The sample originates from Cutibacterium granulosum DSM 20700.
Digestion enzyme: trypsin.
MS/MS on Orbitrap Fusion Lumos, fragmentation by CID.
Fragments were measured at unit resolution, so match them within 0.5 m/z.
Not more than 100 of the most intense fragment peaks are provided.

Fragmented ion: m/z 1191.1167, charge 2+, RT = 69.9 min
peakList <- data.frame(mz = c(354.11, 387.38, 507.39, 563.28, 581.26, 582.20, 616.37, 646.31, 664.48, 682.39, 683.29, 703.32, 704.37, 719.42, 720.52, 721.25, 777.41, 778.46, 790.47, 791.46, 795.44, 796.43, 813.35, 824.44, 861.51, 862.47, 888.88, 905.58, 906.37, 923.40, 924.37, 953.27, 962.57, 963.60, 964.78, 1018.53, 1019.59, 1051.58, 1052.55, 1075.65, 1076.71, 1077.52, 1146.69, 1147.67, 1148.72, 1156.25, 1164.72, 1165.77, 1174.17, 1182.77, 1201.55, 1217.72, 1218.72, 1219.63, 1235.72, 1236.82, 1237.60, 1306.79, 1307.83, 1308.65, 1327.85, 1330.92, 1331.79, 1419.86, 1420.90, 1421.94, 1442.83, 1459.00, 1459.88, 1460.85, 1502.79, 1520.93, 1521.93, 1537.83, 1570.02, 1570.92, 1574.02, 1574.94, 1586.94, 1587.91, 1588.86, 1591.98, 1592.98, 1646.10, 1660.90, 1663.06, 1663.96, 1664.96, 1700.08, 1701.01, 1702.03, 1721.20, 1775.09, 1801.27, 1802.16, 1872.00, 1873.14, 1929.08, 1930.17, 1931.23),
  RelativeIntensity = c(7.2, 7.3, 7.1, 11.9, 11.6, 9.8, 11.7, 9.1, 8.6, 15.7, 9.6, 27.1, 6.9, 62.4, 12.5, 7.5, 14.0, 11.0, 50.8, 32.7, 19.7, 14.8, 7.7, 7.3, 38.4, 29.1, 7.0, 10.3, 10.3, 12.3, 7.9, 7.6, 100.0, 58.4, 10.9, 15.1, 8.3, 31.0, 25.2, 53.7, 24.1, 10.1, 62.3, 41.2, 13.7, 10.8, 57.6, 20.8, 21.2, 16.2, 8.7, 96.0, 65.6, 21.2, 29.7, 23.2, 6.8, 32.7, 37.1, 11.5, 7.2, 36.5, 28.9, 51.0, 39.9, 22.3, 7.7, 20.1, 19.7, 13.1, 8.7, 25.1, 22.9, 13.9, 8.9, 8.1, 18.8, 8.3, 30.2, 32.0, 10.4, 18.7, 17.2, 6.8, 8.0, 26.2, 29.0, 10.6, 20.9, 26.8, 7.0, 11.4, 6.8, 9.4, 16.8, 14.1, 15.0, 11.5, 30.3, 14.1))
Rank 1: THDVGATLQQIAALTAAGC(cam)DIVR
P(correct): 99%
Formula: C100H169N31O34S
Calculated monoisotopic mass: 2380.2169 Da
Mass error: +0.8 ppm
Intensity explained: 73%
Bonds covered: 16 of 22
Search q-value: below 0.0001
From protein: 4-hydroxy-3-methylbut-2-en-1-yl diphosphate synthase (flavodoxin) (ispG, A0A9X5R295)
Residues: 56-78
Taxon: Cutibacterium granulosum
Precursor neutral mass: 2380.219 Da
Order not fixed by the main ion series: T1-D3, G18-D20, I21-R23
Labelled peaks:
* 354.11 = b3
* 387.38 = y3
* 563.28 = b6-H2O
* 581.26 = b6
* 664.48 = b7-H2O
* 682.39 = b7
* 719.42 = y6
* 720.52 = y6 isotope
* 777.41 = b8-H2O
* 790.47 = y7
* 791.46 = y7 isotope
* 795.44 = b8
* 861.51 = y8
* 905.58 = b9-H2O
* 923.40 = b9
* 924.37 = b9 isotope
* 962.57 = y9
* 963.60 = y9 isotope
* 1051.58 = b10
* 1052.55 = b10 isotope
* 1075.65 = y10
* 1076.71 = y10 isotope
* 1146.69 = y11
* 1147.67 = y11 isotope
* 1164.72 = b11
* 1165.77 = b11 isotope
* 1217.72 = y12
* 1218.72 = y12 isotope
* 1235.72 = b12
* 1236.82 = b12 isotope
* 1306.79 = b13
* 1330.92 = y13
* 1331.79 = y13 isotope
* 1419.86 = b14
* 1420.90 = b14 isotope
* 1459.00 = y14
* 1459.88 = y14 isotope
* 1502.79 = b15-H2O
* 1520.93 = b15
* 1521.93 = b15 isotope
* 1574.02 = b16-H2O
* 1586.94 = y15
* 1587.91 = y15 isotope
* 1591.98 = b16
* 1592.98 = b16 isotope
* 1646.10 = b17-NH3
* 1663.06 = b17
* 1663.96 = b17 isotope
* 1700.08 = y16
* 1701.01 = y16 isotope
* 1872.00 = y18
* 1873.14 = y18 isotope
* 1929.08 = y19